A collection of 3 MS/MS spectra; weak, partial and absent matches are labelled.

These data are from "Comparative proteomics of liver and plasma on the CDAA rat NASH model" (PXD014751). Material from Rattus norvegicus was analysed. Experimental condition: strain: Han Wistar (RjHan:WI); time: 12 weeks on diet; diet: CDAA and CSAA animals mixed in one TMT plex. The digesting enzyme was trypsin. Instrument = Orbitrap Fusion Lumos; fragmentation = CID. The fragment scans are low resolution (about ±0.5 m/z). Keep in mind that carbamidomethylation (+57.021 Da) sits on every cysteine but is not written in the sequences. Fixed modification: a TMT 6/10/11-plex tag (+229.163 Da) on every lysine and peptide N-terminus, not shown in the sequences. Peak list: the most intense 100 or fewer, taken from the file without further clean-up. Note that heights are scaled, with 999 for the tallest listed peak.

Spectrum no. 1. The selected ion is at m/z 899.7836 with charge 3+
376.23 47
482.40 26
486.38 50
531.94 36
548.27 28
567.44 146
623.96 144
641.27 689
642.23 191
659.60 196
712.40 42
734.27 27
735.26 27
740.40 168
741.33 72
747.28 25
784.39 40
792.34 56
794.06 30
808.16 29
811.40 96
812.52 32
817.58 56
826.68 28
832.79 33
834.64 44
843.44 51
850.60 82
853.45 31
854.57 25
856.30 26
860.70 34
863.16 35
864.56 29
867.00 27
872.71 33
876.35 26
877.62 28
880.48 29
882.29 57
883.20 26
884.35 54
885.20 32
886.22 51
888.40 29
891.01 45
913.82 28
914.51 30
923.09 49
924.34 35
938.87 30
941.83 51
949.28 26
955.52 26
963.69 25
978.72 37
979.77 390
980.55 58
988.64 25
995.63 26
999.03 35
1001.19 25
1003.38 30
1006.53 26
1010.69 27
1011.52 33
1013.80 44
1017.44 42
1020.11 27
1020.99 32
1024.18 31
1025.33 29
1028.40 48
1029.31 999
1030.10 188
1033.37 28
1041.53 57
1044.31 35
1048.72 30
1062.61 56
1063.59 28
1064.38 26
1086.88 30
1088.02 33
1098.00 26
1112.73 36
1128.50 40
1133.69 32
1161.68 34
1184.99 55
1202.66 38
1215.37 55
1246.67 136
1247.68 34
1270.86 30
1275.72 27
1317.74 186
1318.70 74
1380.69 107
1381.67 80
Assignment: VTMGGQCVALAPDDSLLVPAGFSY
Estimated probability: 0.90
Modified residues: only the fixed ones
Marked peaks:
mz,ion
641.27,y6+
740.40,y7+
853.45,y8+
1380.69,y13+
1062.61,b8+
567.44,b9++
1246.67,b10+
623.96,b10++
1317.74,b11+
659.60,b11++
979.77,b17++
1029.31,b18++
642.23,y6+ iso1
741.33,y7+ iso1
1063.59,b8+ iso1
1247.68,b10+ iso1
1318.70,b11+ iso1
1381.67,y13+ iso1

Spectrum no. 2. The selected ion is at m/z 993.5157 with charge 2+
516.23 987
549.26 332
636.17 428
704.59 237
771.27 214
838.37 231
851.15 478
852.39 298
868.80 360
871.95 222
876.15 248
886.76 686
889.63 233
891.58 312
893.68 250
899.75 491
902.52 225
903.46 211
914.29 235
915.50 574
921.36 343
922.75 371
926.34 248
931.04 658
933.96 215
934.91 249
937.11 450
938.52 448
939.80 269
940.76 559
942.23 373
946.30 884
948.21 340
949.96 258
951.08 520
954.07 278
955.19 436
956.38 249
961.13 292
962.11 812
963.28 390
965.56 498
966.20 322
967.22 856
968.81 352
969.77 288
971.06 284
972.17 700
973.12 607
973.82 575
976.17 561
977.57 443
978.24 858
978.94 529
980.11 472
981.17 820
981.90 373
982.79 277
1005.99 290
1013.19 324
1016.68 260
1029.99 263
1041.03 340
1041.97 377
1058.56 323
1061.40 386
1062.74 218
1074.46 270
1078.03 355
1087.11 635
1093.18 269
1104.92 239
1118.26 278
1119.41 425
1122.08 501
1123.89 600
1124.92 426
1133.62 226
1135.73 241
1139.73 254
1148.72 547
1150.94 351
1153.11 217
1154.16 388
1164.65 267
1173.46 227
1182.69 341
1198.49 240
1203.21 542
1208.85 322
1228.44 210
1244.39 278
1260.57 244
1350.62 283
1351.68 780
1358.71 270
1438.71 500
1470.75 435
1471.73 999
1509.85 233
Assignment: TFASPTQVFFDGANVR
Estimated probability: 0.25
Other possibilities: other - 0.75
Marked peaks:
mz,ion
516.23,y5+
1350.62,y12+
549.26,b3+
636.17,b4+
1470.75,b11+
1509.85,b12-H2O+

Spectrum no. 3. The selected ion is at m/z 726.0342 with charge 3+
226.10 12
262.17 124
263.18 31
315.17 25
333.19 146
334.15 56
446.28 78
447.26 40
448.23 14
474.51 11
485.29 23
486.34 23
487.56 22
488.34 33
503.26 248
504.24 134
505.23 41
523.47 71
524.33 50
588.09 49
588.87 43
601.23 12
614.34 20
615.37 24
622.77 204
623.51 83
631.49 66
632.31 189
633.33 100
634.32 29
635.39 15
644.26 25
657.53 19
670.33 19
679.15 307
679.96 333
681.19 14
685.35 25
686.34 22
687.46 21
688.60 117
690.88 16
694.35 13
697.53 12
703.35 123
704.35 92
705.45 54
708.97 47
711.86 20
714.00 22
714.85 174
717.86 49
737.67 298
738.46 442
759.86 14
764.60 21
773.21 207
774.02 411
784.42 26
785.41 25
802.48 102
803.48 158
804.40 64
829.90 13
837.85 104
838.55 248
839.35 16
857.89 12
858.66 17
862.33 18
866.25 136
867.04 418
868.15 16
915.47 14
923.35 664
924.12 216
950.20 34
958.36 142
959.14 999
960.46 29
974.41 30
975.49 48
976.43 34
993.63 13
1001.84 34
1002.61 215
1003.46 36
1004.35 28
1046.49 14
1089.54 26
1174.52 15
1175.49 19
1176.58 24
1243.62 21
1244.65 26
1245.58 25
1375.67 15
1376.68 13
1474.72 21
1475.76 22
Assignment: DTN[Deamidated]GENIAESLVAEGLASR
Estimated probability: 0.45
Other possibilities: DTNGEN[Deamidated]IAESLVAEGLASR - 0.05; other - 0.50
Localization is not certain.
Marked peaks for the first candidate:
mz,ion
262.17,y2+
333.19,y3+
503.26,y5+
632.31,y6+
703.35,y7+
802.48,y8+
915.47,y9+
1002.61,y10+
974.41,b7+
1174.52,b9+
631.49,b10++
737.67,b12++
773.21,b13++
837.85,b14++
958.36,b17++
315.17,y3-H2O+
485.29,y5-H2O+
486.34,y5-NH3+
615.37,y6-NH3+
685.35,y7-H2O+
784.42,y8-H2O+
1243.62,b10-H2O+
679.15,b11-H2O++
622.77,b10-H2O++ or b10-NH3++
866.25,y17++ or b15++
633.33,y6+ iso1
1003.46,y10+ iso1